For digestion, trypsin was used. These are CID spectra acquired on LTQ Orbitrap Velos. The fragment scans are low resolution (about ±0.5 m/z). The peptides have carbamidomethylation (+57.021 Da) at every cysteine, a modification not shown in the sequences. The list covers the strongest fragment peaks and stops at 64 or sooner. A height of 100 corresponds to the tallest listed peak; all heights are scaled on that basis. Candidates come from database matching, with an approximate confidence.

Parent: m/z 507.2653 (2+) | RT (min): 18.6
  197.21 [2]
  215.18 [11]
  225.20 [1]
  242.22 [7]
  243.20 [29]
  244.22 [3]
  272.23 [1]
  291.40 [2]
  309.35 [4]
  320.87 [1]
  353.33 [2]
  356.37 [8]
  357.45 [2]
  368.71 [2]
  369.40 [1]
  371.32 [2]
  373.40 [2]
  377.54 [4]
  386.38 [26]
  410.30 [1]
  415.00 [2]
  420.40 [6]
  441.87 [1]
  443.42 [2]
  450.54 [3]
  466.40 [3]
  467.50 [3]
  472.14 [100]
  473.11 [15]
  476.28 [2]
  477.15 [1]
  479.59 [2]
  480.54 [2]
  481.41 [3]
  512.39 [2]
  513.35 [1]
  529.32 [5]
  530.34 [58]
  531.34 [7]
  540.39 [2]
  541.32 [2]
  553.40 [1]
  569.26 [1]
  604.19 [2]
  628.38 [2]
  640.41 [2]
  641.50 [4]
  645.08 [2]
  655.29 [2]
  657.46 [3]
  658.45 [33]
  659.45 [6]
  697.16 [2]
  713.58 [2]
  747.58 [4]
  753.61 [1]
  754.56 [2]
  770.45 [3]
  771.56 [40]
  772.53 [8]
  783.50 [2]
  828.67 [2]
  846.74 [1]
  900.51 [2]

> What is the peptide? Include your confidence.
LELQGSNSR[+10.0083]
Probability correct: 99%

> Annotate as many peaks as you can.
[(215.18, "a2"), (243.20, "b2"), (356.37, "b3"), (357.45, "b3 isotope"), (386.38, "y3"), (466.40, "b4-18"), (530.34, "y5"), (531.34, "y5 isotope"), (628.38, "b6"), (641.50, "y6-17"), (658.45, "y6"), (659.45, "y6 isotope"), (754.56, "y7-17"), (771.56, "y7"), (772.53, "y7 isotope"), (900.51, "y8")]

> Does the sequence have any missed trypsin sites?
Zero.

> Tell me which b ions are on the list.
b2, b3 and b6.

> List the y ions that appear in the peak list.
y3, y5, y6, y7 and y8.

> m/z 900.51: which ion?
The peak at m/z 900.51 is the ion y8, which here means the last 8 residues (ELQGSNSR), charge 1+.